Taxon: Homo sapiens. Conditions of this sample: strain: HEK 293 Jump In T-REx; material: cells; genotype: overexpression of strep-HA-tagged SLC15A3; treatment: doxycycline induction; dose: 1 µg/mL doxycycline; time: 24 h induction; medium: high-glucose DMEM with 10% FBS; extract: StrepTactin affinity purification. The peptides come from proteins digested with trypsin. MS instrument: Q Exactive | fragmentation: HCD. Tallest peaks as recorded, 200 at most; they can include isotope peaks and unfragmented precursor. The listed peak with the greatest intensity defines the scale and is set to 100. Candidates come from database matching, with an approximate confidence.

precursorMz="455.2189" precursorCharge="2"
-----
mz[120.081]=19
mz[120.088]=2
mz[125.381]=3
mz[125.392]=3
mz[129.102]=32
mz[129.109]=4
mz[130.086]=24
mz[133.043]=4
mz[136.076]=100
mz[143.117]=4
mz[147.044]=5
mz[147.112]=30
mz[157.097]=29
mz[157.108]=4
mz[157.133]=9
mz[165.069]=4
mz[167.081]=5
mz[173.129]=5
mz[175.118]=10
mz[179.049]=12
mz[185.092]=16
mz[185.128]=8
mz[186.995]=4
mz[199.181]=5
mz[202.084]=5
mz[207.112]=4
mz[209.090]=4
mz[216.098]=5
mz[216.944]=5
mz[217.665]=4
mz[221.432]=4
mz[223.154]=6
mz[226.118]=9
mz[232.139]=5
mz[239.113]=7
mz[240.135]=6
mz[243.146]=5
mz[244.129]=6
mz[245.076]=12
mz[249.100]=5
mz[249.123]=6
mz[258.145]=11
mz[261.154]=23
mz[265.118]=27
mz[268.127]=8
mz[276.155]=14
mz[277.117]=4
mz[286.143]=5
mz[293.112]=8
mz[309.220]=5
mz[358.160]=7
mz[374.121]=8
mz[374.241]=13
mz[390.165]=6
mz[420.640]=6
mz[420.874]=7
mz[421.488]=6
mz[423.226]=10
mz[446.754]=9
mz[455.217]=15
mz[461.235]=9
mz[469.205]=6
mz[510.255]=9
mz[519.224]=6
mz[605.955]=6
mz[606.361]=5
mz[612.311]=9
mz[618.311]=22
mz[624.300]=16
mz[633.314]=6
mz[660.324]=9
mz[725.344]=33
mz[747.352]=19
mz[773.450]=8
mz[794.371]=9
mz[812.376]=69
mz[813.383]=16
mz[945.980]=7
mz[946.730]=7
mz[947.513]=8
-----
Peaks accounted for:
147.11 y(1) +K
276.16 y(2) +E
423.23 y(3) +F
510.26 y(4) +S
624.30 y(5) +N
725.34 y(6) +T
812.38 y(7) +S
185.09 b(2) +PS
286.14 b(3) +T
129.10 y(1)-H2O
130.09 y(1)-NH3
794.37 y(7)-H2O
167.08 b(2)-H2O
268.13 b(3)-H2O
469.21 b(5)-H2O
157.10 a(2)
258.15 a(3)
455.22 precursor²⁺
120.08 immonium F
813.38 y(7) iso1
Best candidate: PSTNSFEK
Estimated confidence: very high, 99%
Mods: none | Molecular formula: C39H60N10O15 | Mass error: -0.8 ppm | Backbone bonds with an ion: 7 of 7 | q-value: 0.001 | Source protein: GPI-N-acetylgalactosamine transferase PGAP4 (PGAP4, Q9BRR3) | Organism: Homo sapiens | Observed mass: 908.423 Da | Peptide ends: one end was not made by the enzyme | Order not shown by the fragments: none